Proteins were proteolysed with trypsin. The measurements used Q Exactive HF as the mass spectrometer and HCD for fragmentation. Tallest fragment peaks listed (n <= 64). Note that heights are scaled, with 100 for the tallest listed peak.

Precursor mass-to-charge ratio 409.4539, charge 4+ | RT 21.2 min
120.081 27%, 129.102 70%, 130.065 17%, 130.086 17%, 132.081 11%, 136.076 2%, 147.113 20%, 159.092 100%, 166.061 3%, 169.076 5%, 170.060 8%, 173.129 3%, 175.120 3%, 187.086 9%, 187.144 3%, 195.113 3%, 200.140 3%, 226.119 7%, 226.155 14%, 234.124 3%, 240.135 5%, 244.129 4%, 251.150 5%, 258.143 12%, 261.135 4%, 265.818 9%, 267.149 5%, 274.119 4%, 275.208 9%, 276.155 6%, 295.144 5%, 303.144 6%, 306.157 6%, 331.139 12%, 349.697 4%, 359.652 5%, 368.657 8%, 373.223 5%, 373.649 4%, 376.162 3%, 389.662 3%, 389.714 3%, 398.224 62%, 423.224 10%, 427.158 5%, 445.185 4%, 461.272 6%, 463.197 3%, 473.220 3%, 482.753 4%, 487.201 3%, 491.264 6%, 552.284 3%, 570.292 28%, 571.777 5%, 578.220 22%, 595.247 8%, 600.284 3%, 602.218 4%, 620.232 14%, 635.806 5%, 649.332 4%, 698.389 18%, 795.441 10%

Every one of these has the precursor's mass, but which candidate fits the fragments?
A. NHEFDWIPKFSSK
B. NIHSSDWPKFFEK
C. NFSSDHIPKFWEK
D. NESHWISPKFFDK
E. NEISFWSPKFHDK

The answer is B.

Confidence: firm, 99%
Identified fragments: 120.081 [F immonium], 129.102 [y(1)-H2O], 130.086 [y(1)-NH3], 147.113 [y(1)], 159.092 [W immonium], 200.140 [a(2)], 226.155 [int. PK], 251.150 [int. IH], 258.143 [y(2)-H2O], 265.818 [y(6)+++], 267.149 [int. FF-CO], 276.155 [y(2)], 295.144 [int. FF], 349.697 [y(5)++], 373.223 [int. PKF], 389.714 [y(6)-NH3++], 398.224 [y(6)++], 423.224 [y(3)], 427.158 [int. HSSD], 482.753 [y(7)-NH3++], 491.264 [y(7)++], 552.284 [y(4)-H2O], 570.292 [y(4)], 635.806 [y(10)++], 649.332 [int. PKFFE], 698.389 [y(5)], 795.441 [y(6)]